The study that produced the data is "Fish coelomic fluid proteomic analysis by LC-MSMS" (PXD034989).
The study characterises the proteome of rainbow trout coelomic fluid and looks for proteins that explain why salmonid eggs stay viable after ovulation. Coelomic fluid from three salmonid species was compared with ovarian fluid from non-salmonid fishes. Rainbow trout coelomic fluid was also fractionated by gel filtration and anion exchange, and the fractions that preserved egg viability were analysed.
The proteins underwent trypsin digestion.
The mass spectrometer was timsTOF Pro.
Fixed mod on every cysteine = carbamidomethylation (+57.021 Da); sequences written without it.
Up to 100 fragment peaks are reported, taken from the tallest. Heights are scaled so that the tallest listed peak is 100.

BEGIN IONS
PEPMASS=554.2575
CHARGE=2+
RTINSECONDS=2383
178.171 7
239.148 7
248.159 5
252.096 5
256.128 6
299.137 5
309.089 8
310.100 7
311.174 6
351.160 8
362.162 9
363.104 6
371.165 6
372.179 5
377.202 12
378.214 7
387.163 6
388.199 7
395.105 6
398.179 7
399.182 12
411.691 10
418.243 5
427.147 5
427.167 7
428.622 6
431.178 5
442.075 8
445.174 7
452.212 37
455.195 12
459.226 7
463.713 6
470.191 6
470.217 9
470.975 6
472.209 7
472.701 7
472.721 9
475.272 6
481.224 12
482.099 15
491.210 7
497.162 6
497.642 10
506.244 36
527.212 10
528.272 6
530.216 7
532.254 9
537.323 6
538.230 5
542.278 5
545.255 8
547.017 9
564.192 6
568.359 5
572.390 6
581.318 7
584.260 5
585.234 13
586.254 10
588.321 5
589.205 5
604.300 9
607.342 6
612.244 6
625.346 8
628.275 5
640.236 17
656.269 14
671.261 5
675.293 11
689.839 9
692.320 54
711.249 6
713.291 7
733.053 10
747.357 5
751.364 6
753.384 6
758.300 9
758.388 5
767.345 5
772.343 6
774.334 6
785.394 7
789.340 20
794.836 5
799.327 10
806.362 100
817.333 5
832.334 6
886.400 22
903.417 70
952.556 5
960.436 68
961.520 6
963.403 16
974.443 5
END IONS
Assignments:
248.16 → y2
377.20 → y3
398.18 → b4-H2O
452.21 → y7++
472.21 → y8-NH3++
506.24 → y4
545.26 → precursor-H2O++
584.26 → b5-H2O
656.27 → internal PNWEE
675.29 → y5-NH3
692.32 → y5
789.34 → y6-NH3
806.36 → y6
886.40 → y7-NH3
903.42 → y7
960.44 → y8
Best candidate: FGPNWEETK (high)
Modifications: none; Chemical formula: C51H70N12O16; Calculated mass: 1106.5033 Da